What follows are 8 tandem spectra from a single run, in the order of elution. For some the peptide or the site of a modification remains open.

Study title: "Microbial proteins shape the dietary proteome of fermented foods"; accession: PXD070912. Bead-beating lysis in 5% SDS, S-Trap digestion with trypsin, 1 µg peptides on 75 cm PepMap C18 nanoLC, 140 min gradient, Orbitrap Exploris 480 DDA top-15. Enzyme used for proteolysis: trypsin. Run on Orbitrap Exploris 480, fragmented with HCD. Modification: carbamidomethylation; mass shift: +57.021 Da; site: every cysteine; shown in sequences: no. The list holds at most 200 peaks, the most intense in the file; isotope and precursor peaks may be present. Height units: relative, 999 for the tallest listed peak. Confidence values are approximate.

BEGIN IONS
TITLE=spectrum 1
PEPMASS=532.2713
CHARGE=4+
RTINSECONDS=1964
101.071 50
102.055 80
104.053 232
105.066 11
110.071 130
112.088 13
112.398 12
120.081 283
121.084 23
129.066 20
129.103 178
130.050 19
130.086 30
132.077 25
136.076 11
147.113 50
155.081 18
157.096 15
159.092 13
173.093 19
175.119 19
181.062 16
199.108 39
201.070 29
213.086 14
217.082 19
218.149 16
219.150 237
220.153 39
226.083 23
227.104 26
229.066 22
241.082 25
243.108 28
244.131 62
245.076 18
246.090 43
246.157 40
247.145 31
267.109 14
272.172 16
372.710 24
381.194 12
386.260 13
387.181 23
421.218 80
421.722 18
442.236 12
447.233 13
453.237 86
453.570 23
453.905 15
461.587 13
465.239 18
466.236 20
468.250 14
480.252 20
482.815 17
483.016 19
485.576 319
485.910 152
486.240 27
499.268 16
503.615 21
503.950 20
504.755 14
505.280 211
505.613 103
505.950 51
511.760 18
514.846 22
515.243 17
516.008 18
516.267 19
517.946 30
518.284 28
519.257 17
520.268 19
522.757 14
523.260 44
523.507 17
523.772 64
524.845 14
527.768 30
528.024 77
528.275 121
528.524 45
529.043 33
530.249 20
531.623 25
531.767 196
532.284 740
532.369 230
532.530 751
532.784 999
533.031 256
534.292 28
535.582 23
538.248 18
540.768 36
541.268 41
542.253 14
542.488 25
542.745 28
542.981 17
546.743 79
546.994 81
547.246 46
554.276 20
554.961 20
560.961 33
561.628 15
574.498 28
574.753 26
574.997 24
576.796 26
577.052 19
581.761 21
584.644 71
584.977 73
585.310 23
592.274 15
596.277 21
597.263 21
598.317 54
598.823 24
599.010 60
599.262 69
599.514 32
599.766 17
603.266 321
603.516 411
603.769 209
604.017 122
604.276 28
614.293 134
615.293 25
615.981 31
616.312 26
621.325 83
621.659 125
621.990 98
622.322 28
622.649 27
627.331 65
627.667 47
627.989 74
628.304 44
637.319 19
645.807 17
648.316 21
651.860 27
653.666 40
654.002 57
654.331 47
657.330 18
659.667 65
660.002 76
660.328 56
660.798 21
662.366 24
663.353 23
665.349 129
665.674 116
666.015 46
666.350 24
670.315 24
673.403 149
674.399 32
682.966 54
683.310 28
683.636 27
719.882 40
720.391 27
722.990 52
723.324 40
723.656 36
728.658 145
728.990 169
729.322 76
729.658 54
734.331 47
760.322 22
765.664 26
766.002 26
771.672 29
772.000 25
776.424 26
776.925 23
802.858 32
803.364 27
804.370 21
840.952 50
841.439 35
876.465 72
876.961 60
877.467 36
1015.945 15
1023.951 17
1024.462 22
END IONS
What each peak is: 101.07 (immonium Q), 102.06 (immonium E), 104.05 (immonium M), 110.07 (immonium H), 112.09 (immonium R-17), 129.10 (y1-18), 130.09 (y1-17), 147.11 (y1), 218.15 (y2), 229.07 (b2-17), 244.13 (y5-17^2), 246.09 (b2), 480.25 (y13^3), 517.95 (y14^3), 518.28 (y14^3 isotope), 527.77 (parent-17^4), 528.02 (parent-17^4 isotope), 528.28 (parent-17^4 2nd isotope), 528.52 (parent-17^4 3rd isotope), 534.29 (y10^2), 541.27 (b14^3), 560.96 (y15^3), 584.64 (y16^3), 584.98 (y16^3 isotope), 585.31 (y16^3 2nd isotope), 592.27 (b11-17^2), 598.32 (y11^2), 598.82 (y11^2 isotope), 627.33 (y17^3), 627.67 (y17^3 isotope), 660.33 (b18^3), 662.37 (y12^2), 665.35 (y18^3), 670.32 (b12-17^2), 719.88 (y13^2), 776.42 (y14^2), 776.93 (y14^2 isotope), 840.95 (y15^2), 876.47 (y16^2), 876.96 (y16^2 isotope), 877.47 (y16^2 2nd isotope)
Candidate: MNQAELDKQAARQHNTAAK at M+1
Reliability: 0.98
Modified residues: none | Backbone bonds with an ion: 12 of 18

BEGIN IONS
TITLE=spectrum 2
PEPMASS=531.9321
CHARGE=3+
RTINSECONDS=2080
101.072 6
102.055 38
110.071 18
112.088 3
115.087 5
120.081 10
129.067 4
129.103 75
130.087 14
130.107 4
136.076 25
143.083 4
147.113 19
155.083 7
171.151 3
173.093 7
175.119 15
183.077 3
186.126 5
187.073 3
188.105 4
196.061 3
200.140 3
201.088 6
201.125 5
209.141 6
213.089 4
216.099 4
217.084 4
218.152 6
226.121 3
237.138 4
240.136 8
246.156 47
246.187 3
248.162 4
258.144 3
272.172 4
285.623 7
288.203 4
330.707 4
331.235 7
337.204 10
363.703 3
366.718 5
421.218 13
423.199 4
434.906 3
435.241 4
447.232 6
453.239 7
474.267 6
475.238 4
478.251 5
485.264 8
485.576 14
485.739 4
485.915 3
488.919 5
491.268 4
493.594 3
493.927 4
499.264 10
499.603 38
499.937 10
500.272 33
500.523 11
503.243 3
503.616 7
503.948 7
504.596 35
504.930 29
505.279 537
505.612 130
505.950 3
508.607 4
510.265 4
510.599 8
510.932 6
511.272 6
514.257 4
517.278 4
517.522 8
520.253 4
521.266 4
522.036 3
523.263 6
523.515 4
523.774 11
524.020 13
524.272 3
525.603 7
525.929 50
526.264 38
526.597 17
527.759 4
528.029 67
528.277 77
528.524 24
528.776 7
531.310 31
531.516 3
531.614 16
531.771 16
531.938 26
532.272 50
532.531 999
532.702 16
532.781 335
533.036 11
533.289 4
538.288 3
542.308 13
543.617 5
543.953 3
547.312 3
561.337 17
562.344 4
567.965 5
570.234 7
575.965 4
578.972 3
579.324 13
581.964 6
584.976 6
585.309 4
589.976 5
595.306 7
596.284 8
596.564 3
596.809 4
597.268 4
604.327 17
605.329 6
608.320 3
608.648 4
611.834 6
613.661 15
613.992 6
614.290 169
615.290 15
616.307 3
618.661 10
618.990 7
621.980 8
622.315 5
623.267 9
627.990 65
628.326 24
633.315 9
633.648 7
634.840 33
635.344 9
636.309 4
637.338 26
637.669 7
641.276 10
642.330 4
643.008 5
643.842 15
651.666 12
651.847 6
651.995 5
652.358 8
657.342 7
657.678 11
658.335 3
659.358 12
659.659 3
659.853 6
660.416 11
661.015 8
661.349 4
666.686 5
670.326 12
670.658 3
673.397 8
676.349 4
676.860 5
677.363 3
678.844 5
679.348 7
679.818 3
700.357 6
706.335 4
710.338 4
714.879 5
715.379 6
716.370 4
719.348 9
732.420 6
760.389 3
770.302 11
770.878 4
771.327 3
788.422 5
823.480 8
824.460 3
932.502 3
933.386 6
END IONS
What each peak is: 101.07 (immonium Q), 102.06 (immonium E), 110.07 (immonium H), 129.10 (y1-18), 130.09 (y1-17), 130.11 (y1-18 isotope), 136.08 (immonium Y), 147.11 (y1), 209.14 (a2), 237.14 (b2), 248.16 (y2), 272.17 (y5-18^2), 285.62 (b5^2), 330.71 (y6^2), 423.20 (b4), 485.92 (y13^3), 510.27 (parent-64^3), 510.60 (parent-64^3 isotope), 510.93 (parent-64^3 2nd isotope), 525.60 (parent-18^3), 525.93 (parent-17^3), 526.26 (parent-17^3 isotope), 526.60 (parent-17^3 2nd isotope), 561.34 (y5), 562.34 (y5 isotope), 570.23 (b5), 623.27 (b6-18), 641.28 (b6), 660.42 (y6), 670.33 (y12-17^2), 678.84 (y12^2), 679.35 (y12^2 isotope), 719.35 (y13-18^2), 770.30 (b7), 823.48 (y7), 933.39 (b8)
Candidate: HVADM(ox)AEYVGQKTK at M+1
Reliability: 0.50

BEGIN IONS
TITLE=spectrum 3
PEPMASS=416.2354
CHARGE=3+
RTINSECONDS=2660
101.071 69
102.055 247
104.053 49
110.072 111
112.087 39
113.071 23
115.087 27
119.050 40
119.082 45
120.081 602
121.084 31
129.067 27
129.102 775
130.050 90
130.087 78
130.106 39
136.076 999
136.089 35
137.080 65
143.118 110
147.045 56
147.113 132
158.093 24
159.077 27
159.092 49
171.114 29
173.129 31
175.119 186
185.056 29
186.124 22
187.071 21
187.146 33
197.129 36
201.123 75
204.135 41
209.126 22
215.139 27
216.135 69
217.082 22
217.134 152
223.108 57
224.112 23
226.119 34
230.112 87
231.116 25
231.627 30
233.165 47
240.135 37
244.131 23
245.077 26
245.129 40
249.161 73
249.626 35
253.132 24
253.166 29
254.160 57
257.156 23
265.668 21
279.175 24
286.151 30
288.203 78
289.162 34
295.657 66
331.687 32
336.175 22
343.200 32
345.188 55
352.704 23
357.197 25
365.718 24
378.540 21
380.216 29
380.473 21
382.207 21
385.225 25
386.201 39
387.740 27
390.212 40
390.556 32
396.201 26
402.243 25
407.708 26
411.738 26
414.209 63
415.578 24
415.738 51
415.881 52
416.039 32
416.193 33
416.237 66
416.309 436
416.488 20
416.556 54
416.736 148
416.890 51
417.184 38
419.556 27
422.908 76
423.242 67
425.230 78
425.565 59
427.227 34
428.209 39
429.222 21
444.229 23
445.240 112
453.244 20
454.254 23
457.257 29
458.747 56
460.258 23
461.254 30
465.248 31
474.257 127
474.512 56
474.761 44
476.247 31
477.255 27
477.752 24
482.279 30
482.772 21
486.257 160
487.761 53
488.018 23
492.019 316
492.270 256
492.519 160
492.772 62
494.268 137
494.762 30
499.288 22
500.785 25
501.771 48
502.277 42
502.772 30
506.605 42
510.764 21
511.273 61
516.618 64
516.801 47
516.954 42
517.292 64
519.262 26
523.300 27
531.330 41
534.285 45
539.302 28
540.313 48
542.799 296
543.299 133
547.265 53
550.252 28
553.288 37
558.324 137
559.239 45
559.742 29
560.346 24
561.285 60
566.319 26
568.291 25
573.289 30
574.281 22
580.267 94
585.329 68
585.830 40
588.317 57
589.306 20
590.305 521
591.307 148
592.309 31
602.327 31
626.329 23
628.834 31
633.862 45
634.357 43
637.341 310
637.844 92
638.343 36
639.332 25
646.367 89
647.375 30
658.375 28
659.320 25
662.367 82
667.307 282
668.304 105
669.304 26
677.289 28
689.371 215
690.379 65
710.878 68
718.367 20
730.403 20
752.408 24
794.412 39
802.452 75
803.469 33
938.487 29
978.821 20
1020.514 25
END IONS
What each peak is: 101.07 (immonium Q), 112.09 (immonium R-17), 120.08 (immonium F), 121.08 (immonium F isotope), 158.09 (y1-17), 159.09 (b3^2), 175.12 (y1), 216.14 (b2), 289.16 (y2), 295.66 (y5^2), 343.20 (int TQL), 345.19 (y6^2), 416.19 (int AT(-h2o)FN), 416.24 (parent^3), 427.23 (b4-18), 428.21 (b4-17), 445.24 (b4), 519.26 (y4), 540.31 (b5-18), 558.32 (b5), 590.31 (y5), 591.31 (y5 isotope), 592.31 (y5 2nd isotope), 689.37 (y6), 690.38 (y6 isotope), 802.45 (y7)
Candidate: SKTQLVAT(-h2o)FNR
Reliability: 0.85
Modified residues: dehydration on T8 | Backbone bonds with an ion: 8 of 10

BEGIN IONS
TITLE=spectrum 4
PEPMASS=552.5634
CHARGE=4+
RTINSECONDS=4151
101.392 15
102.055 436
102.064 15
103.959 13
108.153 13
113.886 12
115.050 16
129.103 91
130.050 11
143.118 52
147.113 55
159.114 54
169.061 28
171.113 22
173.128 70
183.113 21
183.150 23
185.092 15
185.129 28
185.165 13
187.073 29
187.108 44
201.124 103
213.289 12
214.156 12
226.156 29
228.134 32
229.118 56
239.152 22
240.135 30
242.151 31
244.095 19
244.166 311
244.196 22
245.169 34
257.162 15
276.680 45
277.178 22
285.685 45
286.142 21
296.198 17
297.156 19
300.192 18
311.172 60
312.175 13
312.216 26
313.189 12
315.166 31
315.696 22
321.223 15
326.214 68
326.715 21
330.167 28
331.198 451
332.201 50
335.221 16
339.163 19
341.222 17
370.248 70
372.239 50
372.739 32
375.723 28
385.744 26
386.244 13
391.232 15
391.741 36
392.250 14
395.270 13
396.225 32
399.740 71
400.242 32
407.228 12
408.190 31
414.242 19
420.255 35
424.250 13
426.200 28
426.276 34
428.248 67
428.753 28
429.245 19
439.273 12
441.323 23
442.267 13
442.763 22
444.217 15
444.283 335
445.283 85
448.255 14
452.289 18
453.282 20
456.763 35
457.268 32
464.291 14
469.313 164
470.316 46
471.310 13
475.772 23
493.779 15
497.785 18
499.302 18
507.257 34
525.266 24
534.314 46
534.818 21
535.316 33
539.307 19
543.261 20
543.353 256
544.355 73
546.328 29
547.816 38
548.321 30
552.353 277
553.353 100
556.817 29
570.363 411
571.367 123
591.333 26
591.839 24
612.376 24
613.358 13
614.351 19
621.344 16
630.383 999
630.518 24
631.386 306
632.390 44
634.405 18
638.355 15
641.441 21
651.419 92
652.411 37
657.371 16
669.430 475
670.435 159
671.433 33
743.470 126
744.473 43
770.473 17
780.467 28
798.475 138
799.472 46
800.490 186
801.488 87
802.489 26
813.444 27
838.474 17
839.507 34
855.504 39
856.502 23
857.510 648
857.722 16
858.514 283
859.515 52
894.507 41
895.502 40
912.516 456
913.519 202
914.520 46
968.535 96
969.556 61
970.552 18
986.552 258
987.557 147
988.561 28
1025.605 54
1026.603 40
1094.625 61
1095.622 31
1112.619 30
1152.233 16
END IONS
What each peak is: 102.06 (immonium E), 129.10 (y1-18), 147.11 (y1), 173.13 (a2), 183.11 (b2-18), 201.12 (b2), 226.16 (y2-18), 240.14 (b3-18), 242.15 (y5-18^2), 244.17 (y2), 245.17 (y2 isotope), 297.16 (b4-18), 313.19 (y3-18), 315.17 (b4), 331.20 (y3), 332.20 (y3 isotope), 426.20 (b5-18), 426.28 (y4-18), 444.28 (y4), 445.28 (y4 isotope), 525.27 (b6-18), 547.82 (parent-18^4)
Candidate: VTGGEVGAASSLAPKIGPLGLSPK at M+1
Reliability: 0.80

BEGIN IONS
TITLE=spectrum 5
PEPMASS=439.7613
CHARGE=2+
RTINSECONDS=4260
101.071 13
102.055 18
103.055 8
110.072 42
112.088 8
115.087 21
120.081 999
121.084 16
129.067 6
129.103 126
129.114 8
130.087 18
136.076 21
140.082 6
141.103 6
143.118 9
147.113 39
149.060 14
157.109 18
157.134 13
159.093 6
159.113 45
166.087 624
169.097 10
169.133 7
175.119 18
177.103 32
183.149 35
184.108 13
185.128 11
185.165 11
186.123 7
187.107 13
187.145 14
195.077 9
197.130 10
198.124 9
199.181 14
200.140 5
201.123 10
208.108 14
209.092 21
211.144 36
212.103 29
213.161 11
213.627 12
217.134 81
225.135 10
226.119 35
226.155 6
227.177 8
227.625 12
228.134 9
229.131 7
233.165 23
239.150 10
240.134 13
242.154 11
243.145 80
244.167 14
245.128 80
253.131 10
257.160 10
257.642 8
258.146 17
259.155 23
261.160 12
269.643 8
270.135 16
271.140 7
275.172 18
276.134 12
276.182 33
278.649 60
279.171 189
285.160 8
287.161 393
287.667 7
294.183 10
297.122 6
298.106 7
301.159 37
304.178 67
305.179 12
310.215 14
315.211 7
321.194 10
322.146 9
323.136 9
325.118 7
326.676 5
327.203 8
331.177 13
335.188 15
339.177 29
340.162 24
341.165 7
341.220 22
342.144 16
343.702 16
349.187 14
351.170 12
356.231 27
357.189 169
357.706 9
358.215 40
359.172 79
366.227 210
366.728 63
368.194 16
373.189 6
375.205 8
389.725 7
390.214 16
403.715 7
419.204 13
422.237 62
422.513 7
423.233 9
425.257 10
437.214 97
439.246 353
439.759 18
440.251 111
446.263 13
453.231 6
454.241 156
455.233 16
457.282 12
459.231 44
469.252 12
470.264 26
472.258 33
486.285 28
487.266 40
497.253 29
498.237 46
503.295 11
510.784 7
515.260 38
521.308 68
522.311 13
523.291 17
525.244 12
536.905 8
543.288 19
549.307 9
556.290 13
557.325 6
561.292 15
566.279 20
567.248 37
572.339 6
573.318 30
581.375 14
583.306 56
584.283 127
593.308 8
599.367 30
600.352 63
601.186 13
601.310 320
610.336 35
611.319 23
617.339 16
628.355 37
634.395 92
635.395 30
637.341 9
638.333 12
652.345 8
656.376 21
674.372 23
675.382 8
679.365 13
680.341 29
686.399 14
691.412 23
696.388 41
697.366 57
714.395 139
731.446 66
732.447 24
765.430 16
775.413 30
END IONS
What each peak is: 101.07 (immonium Q), 120.08 (immonium F), 121.08 (immonium F isotope), 129.10 (y1-18), 130.09 (y1-17), 147.11 (y1), 217.13 (a2), 245.13 (b2), 257.16 (y2-18), 258.15 (y2-17), 261.16 (y4^2), 275.17 (y2), 310.22 (int PLV), 358.22 (b3), 366.23 (y6^2), 366.73 (y6^2 isotope), 375.21 (int VFQ), 422.24 (y3), 439.76 (parent^2), 457.28 (b4), 503.30 (y4-18), 521.31 (y4), 522.31 (y4 isotope), 634.40 (y5), 635.40 (y5 isotope), 714.40 (b6-18), 731.45 (y6), 732.45 (y6 isotope)
Candidate: FPLVFQK
Reliability: 0.85
Modified residues: none | Backbone bonds with an ion: 6 of 6

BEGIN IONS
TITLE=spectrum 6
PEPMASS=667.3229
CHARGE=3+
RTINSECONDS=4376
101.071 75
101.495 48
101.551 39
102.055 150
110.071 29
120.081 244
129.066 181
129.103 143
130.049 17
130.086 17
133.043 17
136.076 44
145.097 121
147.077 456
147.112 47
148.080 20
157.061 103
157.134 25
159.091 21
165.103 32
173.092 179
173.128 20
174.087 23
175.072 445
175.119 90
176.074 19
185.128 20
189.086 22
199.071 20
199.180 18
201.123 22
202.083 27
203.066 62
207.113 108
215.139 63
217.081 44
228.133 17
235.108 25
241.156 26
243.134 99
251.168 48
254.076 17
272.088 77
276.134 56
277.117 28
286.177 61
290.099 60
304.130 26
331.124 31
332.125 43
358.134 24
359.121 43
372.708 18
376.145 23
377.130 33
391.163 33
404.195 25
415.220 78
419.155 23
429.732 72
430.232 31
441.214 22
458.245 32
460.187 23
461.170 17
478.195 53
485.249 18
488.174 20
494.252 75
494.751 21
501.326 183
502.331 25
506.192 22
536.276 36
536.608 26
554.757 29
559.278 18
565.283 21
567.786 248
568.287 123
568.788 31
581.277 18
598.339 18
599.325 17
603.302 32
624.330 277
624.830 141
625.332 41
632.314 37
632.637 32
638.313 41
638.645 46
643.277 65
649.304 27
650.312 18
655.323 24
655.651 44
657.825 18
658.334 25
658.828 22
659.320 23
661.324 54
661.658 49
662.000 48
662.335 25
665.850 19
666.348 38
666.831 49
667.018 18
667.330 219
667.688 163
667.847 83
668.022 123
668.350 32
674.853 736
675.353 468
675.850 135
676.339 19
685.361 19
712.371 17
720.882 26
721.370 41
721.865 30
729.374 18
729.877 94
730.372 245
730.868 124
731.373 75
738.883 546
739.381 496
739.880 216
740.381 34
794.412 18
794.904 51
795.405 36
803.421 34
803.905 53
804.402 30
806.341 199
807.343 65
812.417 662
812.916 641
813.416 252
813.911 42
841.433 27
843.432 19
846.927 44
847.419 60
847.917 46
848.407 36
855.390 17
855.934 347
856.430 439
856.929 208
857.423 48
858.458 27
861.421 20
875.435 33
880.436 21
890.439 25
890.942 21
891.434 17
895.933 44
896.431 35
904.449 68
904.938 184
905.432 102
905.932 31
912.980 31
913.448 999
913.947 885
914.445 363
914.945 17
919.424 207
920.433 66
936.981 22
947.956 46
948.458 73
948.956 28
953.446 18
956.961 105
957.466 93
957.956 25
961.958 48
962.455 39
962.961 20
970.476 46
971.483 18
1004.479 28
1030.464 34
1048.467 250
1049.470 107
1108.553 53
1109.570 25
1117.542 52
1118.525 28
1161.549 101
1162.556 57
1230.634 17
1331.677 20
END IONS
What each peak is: 101.07 (immonium Q), 102.06 (immonium E), 120.08 (immonium F), 147.08 (a2), 148.08 (a2 isotope), 157.06 (b2-18), 175.07 (b2), 175.12 (y1), 176.07 (b2 isotope), 203.07 (int SN(deam)), 207.11 (int SF-28), 215.14 (int TL), 235.11 (int SF), 251.17 (y4^2), 272.09 (b3-18), 276.13 (int FQ), 277.12 (int FE), 290.10 (b3), 358.13 (int NQN(deam)), 359.12 (b4-18), 372.71 (y6^2), 377.13 (b4), 391.16 (int FEN), 429.73 (y7^2), 430.23 (y7^2 isotope), 478.20 (int N(deam)SFQ), 485.25 (y8-18^2), 494.25 (y8^2), 494.75 (y8^2 isotope), 501.33 (y4), 502.33 (y4 isotope), 506.19 (b5-18), 559.28 (y9-17^2), 567.79 (y9^2), 568.29 (y9^2 isotope), 568.79 (y9^2 2nd isotope), 599.33 (y5-17), 624.33 (y10^2), 624.83 (y10^2 isotope), 625.33 (y10^2 2nd isotope), 638.31 (y16^3), 638.65 (y16^3 isotope), 661.32 (parent-18^3), 661.66 (parent-18^3 isotope), 674.85 (y11^2), 675.35 (y11^2 isotope), 675.85 (y11^2 2nd isotope), 729.88 (y12-18^2), 730.37 (y12-17^2), 730.87 (y12-17^2 isotope), 731.37 (y12-17^2 2nd isotope), 738.88 (y12^2), 739.38 (y12^2 isotope), 739.88 (y12^2 2nd isotope), 740.38 (y12^2 3rd isotope), 803.91 (y13-17^2), 804.40 (y13-17^2 isotope), 812.42 (y13^2), 812.92 (y13^2 isotope), 813.42 (y13^2 2nd isotope), 813.91 (y13^2 3rd isotope), 841.43 (y7-17), 846.93 (y14-18^2), 847.42 (y14-17^2), 847.92 (y14-17^2 isotope), 855.93 (y14^2), 856.43 (y14^2 isotope), 856.93 (y14^2 2nd isotope), 857.42 (y14^2 3rd isotope), 858.46 (y7), 904.45 (y15-18^2), 904.94 (y15-17^2), 905.43 (y15-17^2 isotope), 905.93 (y15-17^2 2nd isotope), 913.45 (y15^2), 913.95 (y15^2 isotope), 914.45 (y15^2 2nd isotope), 914.95 (y15^2 3rd isotope), 947.96 (y16-18^2), 948.46 (y16-17^2), 948.96 (y16-17^2 isotope), 956.96 (y16^2), 957.47 (y16^2 isotope), 970.48 (y8-17), 971.48 (y8-17 isotope), 1117.54 (y9-17), 1230.63 (y10-17), 1331.68 (y11-17)
Candidate: SSN(deam)SFQTLFENQN(deam)GRIR
Reliability: 0.95
Modified residues: deamidation on N3 and deamidation on N13 | Backbone bonds with an ion: 13 of 16

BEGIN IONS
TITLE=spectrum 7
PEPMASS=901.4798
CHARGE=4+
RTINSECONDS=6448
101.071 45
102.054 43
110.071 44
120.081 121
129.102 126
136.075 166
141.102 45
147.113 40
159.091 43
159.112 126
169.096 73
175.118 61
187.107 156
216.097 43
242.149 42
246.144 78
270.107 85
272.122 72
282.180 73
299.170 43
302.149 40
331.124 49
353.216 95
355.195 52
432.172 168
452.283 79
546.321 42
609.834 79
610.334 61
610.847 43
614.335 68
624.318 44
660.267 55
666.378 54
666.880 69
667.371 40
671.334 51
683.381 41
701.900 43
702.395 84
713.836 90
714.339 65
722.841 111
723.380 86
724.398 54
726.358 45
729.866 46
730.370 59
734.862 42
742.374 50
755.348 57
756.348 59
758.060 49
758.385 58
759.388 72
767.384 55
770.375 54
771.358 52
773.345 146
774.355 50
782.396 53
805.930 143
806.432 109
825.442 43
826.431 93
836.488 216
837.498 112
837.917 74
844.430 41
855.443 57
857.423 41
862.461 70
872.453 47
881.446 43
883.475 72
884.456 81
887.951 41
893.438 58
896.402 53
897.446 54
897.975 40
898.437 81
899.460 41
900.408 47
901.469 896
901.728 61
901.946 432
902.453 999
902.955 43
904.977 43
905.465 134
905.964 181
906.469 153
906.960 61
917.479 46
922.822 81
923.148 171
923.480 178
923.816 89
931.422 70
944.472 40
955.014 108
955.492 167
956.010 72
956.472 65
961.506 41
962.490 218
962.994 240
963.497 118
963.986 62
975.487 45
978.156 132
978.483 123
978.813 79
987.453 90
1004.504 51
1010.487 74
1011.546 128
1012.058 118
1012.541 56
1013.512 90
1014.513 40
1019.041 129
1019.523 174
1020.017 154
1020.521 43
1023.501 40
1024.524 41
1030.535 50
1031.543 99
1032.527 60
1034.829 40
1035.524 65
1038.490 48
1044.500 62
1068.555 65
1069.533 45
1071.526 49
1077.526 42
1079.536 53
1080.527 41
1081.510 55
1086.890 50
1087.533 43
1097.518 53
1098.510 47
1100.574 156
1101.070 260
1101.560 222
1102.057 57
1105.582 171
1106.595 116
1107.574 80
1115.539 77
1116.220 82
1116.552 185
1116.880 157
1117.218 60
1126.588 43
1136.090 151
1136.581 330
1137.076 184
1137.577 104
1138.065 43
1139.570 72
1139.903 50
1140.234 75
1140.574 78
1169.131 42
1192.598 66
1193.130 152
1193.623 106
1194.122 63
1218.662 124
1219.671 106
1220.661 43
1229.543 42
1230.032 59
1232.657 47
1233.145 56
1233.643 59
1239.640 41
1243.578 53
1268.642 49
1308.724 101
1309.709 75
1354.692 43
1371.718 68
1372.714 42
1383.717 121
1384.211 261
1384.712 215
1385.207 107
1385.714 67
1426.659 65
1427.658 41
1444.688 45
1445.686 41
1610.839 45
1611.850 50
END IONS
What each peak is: 101.07 (immonium Q), 102.05 (immonium E), 110.07 (immonium H), 129.10 (y1-18), 136.08 (immonium Y), 141.10 (a2), 147.11 (y1), 169.10 (b2), 187.11 (y2-17), 270.11 (int PDG), 272.12 (int VGD), 282.18 (b3), 353.22 (b4), 452.28 (b5), 546.32 (y6), 683.38 (y7), 758.06 (y21^3), 836.49 (b9), 837.50 (b9 isotope), 905.47 (y17^2), 905.96 (y17^2 isotope), 906.47 (y17^2 2nd isotope), 923.15 (y26^3), 923.48 (y26^3 isotope), 923.82 (y26^3 2nd isotope), 1019.52 (y19^2), 1020.02 (y19^2 isotope), 1020.52 (y19^2 2nd isotope), 1030.54 (b11-18), 1101.07 (y20^2), 1105.58 (b12), 1136.58 (y21^2), 1137.08 (y21^2 isotope), 1137.58 (y21^2 2nd isotope), 1139.57 (b22-17^2), 1193.13 (y22^2), 1193.62 (y22^2 isotope), 1194.12 (y22^2 2nd isotope), 1218.66 (b13), 1219.67 (b13 isotope), 1308.72 (y13), 1384.21 (y26^2), 1384.71 (y26^2 isotope), 1385.21 (y26^2 2nd isotope), 1385.71 (y26^2 3rd isotope)
Candidate: APIAVGDVIPDGILAYLDEEN(deam)KPQTVSIHSLAAGK
Reliability: 0.40
Lower-ranked matches: APIAVGDVIPDGILAYLDEENKPQ(deam)TVSIHSLAAGK (prob. 0.15); APIAVGDVIPDGILAYLDEENKPQTVSIHSLAAGK at M+1 (prob. 0.05)

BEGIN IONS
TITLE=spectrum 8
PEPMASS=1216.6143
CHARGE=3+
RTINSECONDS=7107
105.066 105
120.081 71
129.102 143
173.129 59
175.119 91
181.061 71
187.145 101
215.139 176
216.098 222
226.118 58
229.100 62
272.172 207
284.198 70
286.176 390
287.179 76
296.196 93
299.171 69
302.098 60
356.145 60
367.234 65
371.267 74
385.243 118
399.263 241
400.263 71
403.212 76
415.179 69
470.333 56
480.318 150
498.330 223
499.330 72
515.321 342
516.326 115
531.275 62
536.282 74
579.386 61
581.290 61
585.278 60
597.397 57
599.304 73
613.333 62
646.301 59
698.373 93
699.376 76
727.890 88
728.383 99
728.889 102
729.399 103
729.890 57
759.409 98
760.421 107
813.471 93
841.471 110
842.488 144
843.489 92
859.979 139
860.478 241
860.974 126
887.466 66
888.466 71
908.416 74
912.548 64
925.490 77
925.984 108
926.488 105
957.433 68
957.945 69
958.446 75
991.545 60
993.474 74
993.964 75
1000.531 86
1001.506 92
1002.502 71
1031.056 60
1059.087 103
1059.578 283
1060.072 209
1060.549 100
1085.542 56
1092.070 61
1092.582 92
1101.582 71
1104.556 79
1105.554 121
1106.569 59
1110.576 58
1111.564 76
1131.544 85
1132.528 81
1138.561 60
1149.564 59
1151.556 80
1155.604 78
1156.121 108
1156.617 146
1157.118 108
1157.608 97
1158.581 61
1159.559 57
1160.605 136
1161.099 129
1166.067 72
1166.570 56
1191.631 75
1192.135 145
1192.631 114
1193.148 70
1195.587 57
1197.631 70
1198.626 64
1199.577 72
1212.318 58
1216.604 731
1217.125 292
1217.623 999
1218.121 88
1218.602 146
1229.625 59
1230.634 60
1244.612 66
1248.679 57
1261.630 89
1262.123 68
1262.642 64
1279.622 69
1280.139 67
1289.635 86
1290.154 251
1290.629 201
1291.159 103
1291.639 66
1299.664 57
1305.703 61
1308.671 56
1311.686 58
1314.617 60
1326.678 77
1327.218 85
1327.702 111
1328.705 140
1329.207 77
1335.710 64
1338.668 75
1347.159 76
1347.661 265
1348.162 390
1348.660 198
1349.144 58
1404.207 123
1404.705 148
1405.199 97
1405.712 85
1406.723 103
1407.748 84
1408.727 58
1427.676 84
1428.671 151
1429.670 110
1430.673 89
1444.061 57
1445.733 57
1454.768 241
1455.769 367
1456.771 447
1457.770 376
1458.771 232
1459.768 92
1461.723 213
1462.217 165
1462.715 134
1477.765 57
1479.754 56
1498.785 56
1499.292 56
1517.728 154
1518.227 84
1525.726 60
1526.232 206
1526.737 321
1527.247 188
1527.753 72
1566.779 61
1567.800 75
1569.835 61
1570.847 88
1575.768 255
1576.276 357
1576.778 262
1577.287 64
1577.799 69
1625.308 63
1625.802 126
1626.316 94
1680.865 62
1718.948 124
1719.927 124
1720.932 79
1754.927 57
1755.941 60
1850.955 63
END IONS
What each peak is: none made
Candidate: unidentified